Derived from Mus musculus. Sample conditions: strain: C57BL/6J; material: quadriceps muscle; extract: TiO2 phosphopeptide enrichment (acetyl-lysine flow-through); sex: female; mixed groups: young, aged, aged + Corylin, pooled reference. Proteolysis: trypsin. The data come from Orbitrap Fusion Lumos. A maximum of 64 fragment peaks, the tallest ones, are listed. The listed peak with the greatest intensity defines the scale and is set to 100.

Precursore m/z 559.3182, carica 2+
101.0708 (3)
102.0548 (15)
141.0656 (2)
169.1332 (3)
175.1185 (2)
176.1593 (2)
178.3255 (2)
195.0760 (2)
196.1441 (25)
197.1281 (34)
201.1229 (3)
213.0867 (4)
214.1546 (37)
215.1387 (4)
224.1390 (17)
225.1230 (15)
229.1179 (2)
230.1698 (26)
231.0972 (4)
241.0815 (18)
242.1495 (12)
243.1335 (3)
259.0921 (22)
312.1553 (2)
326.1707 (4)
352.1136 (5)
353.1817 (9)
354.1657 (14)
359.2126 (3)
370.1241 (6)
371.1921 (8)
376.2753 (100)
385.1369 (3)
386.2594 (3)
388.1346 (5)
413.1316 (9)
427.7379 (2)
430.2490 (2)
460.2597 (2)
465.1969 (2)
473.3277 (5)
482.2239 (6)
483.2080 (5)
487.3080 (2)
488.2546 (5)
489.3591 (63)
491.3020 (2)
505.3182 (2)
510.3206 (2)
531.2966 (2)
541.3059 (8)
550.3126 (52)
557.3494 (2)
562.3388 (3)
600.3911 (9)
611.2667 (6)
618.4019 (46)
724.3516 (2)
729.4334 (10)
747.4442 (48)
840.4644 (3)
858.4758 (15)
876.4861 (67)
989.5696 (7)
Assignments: a1 101.0708; imm. E 102.0548; a2 214.1546; int(LE-CO) 215.1387; b2-H2O 224.1390; b2-NH3 225.1230; intact tag 230.1698; int(EE-CO) 231.0972; int(EE-H2O) 241.0815; b2 242.1495; int(LE) 243.1335; int(EE) 259.0921; b3-H2O 353.1817; b3-NH3 354.1657; int(EEE-H2O) 370.1241; b3 371.1921; y1 376.2753; int(EEE) 388.1346; b4-H2O 482.2239; b4-NH3 483.2080; y2 489.3591; precursor-H2O^2+ 550.3126; y3-H2O 600.3911; b5-H2O 611.2667; y3 618.4019; b6-H2O 724.3516; y4-H2O 729.4334; y4 747.4442; y5-H2O 858.4758; y5 876.4861; y6 989.5696
Match: QLEEEIK(+229.16) - 0.99
Mods: a TMT 6/10/11-plex tag on K7
Calculated mass: 1116.6229 Da
Mass error: -1.0 ppm
Matched intensity: 81%
Cleavages seen: 6 of 6
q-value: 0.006
Order not fixed by the main ion series: none